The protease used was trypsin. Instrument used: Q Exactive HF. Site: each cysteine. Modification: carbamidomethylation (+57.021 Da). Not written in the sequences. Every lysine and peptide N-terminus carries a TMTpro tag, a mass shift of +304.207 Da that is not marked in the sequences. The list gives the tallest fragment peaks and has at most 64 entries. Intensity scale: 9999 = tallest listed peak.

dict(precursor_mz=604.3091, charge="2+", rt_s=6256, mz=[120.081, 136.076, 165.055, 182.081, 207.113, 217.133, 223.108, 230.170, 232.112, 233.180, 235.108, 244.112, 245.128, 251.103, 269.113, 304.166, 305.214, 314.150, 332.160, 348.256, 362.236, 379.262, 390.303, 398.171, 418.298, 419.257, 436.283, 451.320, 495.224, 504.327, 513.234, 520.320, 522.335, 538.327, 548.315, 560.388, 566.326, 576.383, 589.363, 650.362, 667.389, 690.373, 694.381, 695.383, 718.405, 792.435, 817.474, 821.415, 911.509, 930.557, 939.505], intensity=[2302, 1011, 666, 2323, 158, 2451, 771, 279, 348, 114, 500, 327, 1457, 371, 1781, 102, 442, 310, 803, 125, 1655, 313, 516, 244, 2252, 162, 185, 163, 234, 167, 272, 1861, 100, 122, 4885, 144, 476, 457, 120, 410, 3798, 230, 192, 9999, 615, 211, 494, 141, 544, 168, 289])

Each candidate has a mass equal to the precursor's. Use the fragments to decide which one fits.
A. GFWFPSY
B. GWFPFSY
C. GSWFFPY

B, peptide GWFPFSY. Count of matched b and y ions: 6 for A, 8 for B and 2 for C.

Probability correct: 99%
Fragment matches: 182.08 (y1 +Y) | 269.11 (y2 +S) | 513.23 (y4 +PF) | 362.24 (b1 +G) | 548.32 (b2 +W) | 695.38 (b3 +F) | 792.44 (b4 +P) | 939.51 (b5 +F) | 251.10 (y2-H2O) | 398.17 (y3-H2O) | 495.22 (y4-H2O) | 520.32 (a2) | 667.39 (a3) | 911.51 (a5) | 207.11 (internal FS-CO) | 217.13 (internal FP-CO) | 235.11 (internal FS) | 245.13 (internal FP) | 314.15 (internal PFS-H2O) | 332.16 (internal PFS) | 120.08 (Imm-F) | 136.08 (Imm-Y) | 305.21 (whole tag)